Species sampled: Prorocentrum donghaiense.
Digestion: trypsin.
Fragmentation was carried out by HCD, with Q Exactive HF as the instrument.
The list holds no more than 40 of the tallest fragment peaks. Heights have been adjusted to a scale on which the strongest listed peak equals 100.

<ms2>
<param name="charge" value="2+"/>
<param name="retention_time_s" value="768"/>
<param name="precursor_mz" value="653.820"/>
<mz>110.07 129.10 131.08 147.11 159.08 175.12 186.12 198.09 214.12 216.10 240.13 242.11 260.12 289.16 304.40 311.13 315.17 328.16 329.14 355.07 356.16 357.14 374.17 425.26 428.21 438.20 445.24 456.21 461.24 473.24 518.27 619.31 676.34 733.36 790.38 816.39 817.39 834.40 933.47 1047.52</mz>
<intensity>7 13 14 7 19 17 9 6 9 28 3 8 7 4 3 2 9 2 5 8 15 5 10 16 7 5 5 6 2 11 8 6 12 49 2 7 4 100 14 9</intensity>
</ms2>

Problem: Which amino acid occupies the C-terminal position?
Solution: Residue: arginine (R).

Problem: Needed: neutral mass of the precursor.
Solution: 1305.625 Da, which is the difference m/z − 1.00728 multiplied by 2.

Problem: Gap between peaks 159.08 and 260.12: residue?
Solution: The observed gap, 101.04, agrees with the residue mass of threonine (T), 101.05.

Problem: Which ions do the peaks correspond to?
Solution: {"175.12": "y1", "289.16": "y3", "461.24": "y5", "518.27": "y6", "619.31": "y7", "676.34": "y8", "733.36": "y9", "834.40": "y10", "933.47": "y11", "1047.52": "y12", "159.08": "b2", "260.12": "b3", "374.17": "b4", "473.24": "b5", "816.39": "y10-H2O", "817.39": "y10-NH3", "242.11": "b3-H2O", "356.16": "b4-H2O", "357.14": "b4-NH3", "456.21": "b5-NH3", "131.08": "a2", "445.24": "a5", "186.12": "int NV-CO", "198.09": "int TN-H2O", "214.12": "int NV", "216.10": "int TN", "315.17": "int TNV"}

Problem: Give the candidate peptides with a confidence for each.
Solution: SATNVTGGTGTAGGR
Probability: 99%